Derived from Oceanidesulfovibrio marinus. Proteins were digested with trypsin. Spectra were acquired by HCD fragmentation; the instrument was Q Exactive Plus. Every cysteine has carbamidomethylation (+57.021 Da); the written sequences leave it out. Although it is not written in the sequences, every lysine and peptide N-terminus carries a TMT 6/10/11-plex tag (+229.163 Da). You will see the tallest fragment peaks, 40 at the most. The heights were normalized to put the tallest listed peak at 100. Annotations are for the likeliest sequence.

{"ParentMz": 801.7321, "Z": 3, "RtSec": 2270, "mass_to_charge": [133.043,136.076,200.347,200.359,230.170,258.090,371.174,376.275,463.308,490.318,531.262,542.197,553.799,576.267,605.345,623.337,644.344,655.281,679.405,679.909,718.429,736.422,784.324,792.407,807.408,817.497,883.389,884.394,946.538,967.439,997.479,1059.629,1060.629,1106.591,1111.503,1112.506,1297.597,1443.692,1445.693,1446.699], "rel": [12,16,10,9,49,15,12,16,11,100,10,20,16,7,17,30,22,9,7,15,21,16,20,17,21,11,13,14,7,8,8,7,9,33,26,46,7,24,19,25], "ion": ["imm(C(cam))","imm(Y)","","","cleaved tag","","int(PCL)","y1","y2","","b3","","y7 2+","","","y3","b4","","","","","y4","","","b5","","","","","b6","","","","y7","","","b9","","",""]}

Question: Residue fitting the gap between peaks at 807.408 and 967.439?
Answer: The difference is 160.031, which corresponds to cysteine (C) with carbamidomethylation, residue mass 160.031.

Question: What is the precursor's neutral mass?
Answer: 2402.174 Da, which is the difference m/z − 1.00728 multiplied by 3.

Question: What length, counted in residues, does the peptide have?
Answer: 16 amino acid residues.

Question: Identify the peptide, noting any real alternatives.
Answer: DADIYCTTQPCLICSK 0.99

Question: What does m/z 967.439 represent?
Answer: It is b6 at m/z 967.439: the first 6 residues (DADIYC), charge 1+.